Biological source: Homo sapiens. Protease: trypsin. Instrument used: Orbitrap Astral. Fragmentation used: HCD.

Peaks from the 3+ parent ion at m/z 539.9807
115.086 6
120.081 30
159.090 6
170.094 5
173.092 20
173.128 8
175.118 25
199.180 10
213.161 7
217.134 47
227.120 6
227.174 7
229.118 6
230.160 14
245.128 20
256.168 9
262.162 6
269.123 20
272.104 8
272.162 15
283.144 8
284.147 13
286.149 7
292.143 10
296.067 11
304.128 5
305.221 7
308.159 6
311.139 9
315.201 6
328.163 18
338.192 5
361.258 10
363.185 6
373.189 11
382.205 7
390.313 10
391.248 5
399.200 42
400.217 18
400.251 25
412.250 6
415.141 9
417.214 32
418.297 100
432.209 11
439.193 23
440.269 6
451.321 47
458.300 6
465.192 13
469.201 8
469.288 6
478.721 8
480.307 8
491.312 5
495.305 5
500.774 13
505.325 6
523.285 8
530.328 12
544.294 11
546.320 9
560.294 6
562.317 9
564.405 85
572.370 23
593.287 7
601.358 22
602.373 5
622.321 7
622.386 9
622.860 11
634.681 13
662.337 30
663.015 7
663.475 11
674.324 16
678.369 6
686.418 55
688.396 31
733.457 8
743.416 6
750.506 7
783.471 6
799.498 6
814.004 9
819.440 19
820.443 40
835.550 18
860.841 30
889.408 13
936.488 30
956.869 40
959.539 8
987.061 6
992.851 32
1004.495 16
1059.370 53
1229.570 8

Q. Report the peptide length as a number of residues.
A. A total of 12 residues.

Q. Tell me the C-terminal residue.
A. Arginine (R)

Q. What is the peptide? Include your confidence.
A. (tmtpro)-IPGNIMSALLER (confident)

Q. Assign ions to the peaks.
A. 175.118 y1 | 269.123 internal PGN | 272.162 internal SAL | 286.149 y2-H2O | 382.205 internal PGNI | 400.217 y3-NH3 | 418.297 b1 | 530.328 y4 | 572.370 b3 | 601.358 y5 | 686.418 b4 | 688.396 y6 | 799.498 b5 | 819.440 y7

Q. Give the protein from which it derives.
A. DGAT1/2-independent enzyme synthesizing storage lipids (TMEM68, Q96MH6), residues 311 to 322.

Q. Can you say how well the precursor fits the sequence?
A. By calculation the m/z is 539.9821, which means an error of -2.6 ppm.

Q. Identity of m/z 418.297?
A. At m/z 418.297: b1, corresponding to the first residue (I), charge 1+.

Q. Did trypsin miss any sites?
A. Count: 0.